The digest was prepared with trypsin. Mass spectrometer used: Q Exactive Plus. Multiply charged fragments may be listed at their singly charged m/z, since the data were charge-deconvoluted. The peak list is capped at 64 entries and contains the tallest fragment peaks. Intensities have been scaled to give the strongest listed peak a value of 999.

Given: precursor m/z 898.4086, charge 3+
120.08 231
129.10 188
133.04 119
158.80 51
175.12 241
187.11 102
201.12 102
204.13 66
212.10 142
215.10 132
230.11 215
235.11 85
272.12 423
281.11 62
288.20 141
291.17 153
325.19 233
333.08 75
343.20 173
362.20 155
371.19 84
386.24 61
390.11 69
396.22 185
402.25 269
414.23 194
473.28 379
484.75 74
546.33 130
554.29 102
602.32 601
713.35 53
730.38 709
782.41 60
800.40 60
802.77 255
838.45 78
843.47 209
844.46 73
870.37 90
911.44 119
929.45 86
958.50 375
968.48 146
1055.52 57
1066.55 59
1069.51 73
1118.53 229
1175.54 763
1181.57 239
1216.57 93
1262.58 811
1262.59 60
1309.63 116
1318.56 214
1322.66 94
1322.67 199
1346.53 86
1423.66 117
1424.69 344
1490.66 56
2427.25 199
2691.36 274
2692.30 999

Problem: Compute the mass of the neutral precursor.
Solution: (m/z − 1.00728) × 3 = 2692.204 Da.

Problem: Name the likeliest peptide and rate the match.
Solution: GATLAGTDLENC(cam)DLSGC(cam)DLQEANLR
P(correct): 0.99

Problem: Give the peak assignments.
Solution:
133.04,C(cam) immonium
175.12,y1
201.12,int LS
212.10,b3-H2O
230.11,b3
288.20,y2
325.19,b4-H2O
333.08,int GC(cam)D
343.20,b4
371.19,int LQE
386.24,a5
390.11,int NC(cam)D
396.22,b5-H2O
402.25,y3
414.23,b5
473.28,y4
554.29,b7-H2O
602.32,y5
713.35,y6-NH3
730.38,y6
782.41,b9-H2O
800.40,b9
843.47,y7
911.44,b10-H2O
929.45,b10
958.50,y8
1118.53,y9
1175.54,y10
1262.58,y11
1318.56,b13